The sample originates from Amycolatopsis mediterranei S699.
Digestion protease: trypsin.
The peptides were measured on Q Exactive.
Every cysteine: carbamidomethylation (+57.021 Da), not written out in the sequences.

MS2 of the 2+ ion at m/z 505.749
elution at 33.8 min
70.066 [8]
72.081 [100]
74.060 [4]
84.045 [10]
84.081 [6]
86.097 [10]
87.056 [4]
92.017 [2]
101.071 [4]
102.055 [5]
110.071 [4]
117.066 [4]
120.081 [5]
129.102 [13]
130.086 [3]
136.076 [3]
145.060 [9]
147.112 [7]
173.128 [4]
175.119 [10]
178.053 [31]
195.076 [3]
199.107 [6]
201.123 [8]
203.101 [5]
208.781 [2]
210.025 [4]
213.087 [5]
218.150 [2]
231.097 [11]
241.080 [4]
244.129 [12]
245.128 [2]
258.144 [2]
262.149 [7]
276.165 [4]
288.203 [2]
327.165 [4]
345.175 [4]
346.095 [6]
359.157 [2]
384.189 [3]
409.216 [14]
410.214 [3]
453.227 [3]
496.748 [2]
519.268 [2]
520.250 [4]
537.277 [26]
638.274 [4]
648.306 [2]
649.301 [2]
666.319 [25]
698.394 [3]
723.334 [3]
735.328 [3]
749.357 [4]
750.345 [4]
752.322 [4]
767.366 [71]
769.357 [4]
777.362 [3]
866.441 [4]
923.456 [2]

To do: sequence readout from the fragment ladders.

A precursor at m/z 505.749 with charge 2+ means a neutral mass of 1009.483 Da.

y ladder from the C-terminus, baseline water + proton = 19.018:
y1 175.119: +156.101 = R
y2 262.149: +87.030 = S
y3 409.216: +147.067 = F
y4 537.277: +128.061 = Q
y5 666.319: +129.042 = E
y6 767.366: +101.047 = T
y7 866.441: +99.075 = V
y8 923.456: +57.015 = G
MH+ minus the last y ion: 87.03 = S

Beginning at a proton (1.007), read the b ions from the N-terminus:
b2 145.060: +144.053 = a gap that may be G + S (this step gives no order)
b3 244.129: +99.069 = V
b4 345.175: +101.046 = T

Match: SGVTEQFSR, calculated mass 1009.483 Da.

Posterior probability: 99%
Interpreted peaks:
72.081	imm. V
74.060	imm. T
84.045	imm. E-H2O
101.071	imm. Q
102.055	imm. E
117.066	a2
120.081	imm. F
145.060	b2
173.128	int(VT-CO)
175.119	y1
201.123	int(VT)
203.101	int(TE-CO)
213.087	int(TE-H2O)
231.097	int(TE)
244.129	b3
258.144	int(GVT)
262.149	y2
327.165	b4-H2O
345.175	b4
359.157	int(TEQ)
384.189	y6++
409.216	y3
453.227	y8-H2O++
496.748	precursor-H2O++
519.268	y4-H2O
520.250	y4-NH3
537.277	y4
648.306	y5-H2O
666.319	y5
750.345	y6-NH3
767.366	y6
866.441	y7
923.456	y8